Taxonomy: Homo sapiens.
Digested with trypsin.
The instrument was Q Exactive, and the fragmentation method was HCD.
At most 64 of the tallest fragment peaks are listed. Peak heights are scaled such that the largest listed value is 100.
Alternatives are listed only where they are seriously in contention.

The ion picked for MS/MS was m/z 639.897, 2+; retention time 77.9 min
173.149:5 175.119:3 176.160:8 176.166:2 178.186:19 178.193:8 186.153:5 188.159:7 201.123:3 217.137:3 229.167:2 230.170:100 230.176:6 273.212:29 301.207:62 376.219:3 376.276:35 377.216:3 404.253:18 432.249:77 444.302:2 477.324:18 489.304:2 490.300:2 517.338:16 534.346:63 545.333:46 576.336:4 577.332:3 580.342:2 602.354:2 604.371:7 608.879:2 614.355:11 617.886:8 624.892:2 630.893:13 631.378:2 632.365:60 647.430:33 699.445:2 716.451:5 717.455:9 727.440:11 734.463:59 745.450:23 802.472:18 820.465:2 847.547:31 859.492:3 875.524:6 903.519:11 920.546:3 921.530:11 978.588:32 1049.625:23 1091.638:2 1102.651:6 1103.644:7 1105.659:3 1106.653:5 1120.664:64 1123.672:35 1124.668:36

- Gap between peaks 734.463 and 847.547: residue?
  A gap of 113.084 fits leucine or isoleucine (L/I), residue mass 113.084.

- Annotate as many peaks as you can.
  376.276 (y(1)), 477.324 (y(2)), 534.346 (y(3)), 647.430 (y(4)), 734.463 (y(5)), 847.547 (y(6)), 978.588 (y(7)), 301.207 (b(1)), 432.249 (b(2)), 545.333 (b(3)), 632.365 (b(4)), 745.450 (b(5)), 802.472 (b(6)), 903.519 (b(7)), 716.451 (y(5)-H2O), 614.355 (b(4)-H2O), 727.440 (b(5)-H2O), 273.212 (a(1)), 404.253 (a(2)), 517.338 (a(3)), 604.371 (a(4)), 717.455 (a(5)), 875.524 (a(7)), 630.893 (prec-H2O²⁺), 201.123 (int(LS)), 230.170 (whole tag)

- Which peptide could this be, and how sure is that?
  - [TMT6plex]-AMLSLGTK[TMT6plex] (prob. 99%)

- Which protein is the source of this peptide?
  Alpha-1-antitrypsin (SERPINA1, P01009), residues 86 to 93 (shared; other genes: 1).